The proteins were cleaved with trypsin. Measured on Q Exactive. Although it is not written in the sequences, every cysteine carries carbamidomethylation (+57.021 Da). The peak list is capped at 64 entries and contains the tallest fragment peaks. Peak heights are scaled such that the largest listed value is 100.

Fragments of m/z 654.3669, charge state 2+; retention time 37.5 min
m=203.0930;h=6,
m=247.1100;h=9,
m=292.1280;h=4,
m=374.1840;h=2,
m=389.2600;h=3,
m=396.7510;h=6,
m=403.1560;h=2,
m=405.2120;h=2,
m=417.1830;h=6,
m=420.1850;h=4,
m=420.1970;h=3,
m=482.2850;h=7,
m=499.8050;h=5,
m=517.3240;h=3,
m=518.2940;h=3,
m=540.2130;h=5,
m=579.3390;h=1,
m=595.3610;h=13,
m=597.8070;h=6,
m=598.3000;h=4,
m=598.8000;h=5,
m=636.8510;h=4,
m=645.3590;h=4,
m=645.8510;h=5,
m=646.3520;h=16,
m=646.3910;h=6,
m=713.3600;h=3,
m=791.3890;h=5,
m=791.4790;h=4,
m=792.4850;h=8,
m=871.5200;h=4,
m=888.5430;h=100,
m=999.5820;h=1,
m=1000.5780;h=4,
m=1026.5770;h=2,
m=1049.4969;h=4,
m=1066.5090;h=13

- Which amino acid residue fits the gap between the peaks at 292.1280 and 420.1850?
  gap=128.0570; residue=glutamine (Q); residue mass=128.0586

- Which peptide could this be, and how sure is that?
  QYQPPVIHLGR
Estimated confidence: near certain, 99%
Next best: nothing close

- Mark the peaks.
  292.1280 [b2], 403.1560 [b3-NH3], 420.1850 [b3], 482.2850 [y4], 595.3610 [y5], 645.3590 [precursor-H2O 2+], 645.8510 [precursor-NH3 2+], 713.3600 [b6], 791.4790 [y7], 871.5200 [y8-NH3], 888.5430 [y8], 999.5820 [y9-NH3]

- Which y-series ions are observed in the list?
  y4, y5, y7 and y8.

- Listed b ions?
  b2, b3 and b6.